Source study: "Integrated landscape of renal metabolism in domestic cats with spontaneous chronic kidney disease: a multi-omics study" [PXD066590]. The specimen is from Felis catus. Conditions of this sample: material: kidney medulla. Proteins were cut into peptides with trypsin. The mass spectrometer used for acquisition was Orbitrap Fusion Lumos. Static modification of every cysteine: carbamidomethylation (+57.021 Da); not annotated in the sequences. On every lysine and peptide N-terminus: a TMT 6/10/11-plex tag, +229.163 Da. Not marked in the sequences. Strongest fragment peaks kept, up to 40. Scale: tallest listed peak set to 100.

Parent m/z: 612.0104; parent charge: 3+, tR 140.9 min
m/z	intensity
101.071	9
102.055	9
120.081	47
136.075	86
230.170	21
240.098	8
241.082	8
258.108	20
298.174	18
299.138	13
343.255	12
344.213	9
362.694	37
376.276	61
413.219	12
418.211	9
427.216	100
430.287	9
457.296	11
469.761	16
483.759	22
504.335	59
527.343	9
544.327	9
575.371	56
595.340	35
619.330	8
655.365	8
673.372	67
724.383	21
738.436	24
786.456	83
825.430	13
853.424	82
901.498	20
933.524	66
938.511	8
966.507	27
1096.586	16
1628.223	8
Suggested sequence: NISELFYYAQK (secure)
PTMs: only the fixed ones
Formula: C81[13C]8H134N16[15N]2O23
Monoisotopic mass: 1833.0078 Da
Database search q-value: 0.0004
Measured neutral mass: 1833.009 Da
Matched peaks:
imm. Q	101.071
imm. E	102.055
imm. F	120.081
imm. Y	136.075
whole tag	230.170
b1	344.213
y1	376.276
b2	457.296
y2	504.335
b3	544.327
y3	575.371
b4-H2O	655.365
b4	673.372
y4	738.436
b5	786.456
y5	901.498
b6	933.524
b7	1096.586